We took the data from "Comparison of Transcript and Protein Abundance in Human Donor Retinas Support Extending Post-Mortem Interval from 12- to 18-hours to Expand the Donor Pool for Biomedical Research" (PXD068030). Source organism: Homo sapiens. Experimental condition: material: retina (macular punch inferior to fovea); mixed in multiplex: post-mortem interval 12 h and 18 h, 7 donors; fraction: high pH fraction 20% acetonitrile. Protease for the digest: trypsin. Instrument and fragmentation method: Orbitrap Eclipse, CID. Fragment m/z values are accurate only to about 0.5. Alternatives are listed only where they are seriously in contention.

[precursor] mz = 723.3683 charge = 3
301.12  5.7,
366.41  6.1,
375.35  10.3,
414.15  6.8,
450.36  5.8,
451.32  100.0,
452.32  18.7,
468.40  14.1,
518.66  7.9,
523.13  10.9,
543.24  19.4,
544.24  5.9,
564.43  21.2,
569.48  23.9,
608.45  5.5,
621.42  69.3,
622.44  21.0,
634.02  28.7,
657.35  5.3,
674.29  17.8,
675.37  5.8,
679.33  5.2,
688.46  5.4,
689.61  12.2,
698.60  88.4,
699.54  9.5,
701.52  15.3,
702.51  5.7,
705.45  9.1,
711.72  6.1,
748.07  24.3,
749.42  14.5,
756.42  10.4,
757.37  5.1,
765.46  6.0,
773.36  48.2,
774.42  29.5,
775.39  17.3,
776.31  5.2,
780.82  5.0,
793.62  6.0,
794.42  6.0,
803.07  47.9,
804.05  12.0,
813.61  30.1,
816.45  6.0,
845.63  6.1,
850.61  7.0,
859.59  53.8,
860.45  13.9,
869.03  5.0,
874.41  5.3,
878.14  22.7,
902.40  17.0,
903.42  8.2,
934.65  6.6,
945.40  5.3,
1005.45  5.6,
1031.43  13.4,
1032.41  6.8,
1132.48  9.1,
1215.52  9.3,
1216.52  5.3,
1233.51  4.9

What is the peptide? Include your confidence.
NDALEMVEETTWQGLK[TMTpro]
Confidence: 0.99
Lower-ranked matches: none

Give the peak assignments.
301.12: b3
375.35: y4^2+
414.15: b4
451.32: y1
452.32: y1 isotope
468.40: y5^2+
543.24: b5
544.24: b5 isotope
564.43: y2
569.48: y7^2+
608.45: b11-18^2+
621.42: y3
622.44: y3 isotope
634.02: y8^2+
657.35: b6-17
674.29: b6
675.37: b6 isotope
689.61: y9-18^2+
698.60: y9^2+
701.52: b12-18^2+
748.07: y10^2+
749.42: y4
756.42: b7-17
757.37: b7-17 isotope
765.46: b13-18^2+
773.36: b7
803.07: b14^2+
813.61: y11^2+
859.59: b15^2+
869.03: y12-18^2+
878.14: y12^2+
902.40: b8
903.42: b8 isotope
934.65: y13^2+
1031.43: b9
1032.41: b9 isotope
1132.48: b10
1215.52: b11-18
1233.51: b11

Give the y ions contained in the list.
y1, y2, y3, y4, y5, y7, y8, y9, y10, y11, y12 and y13.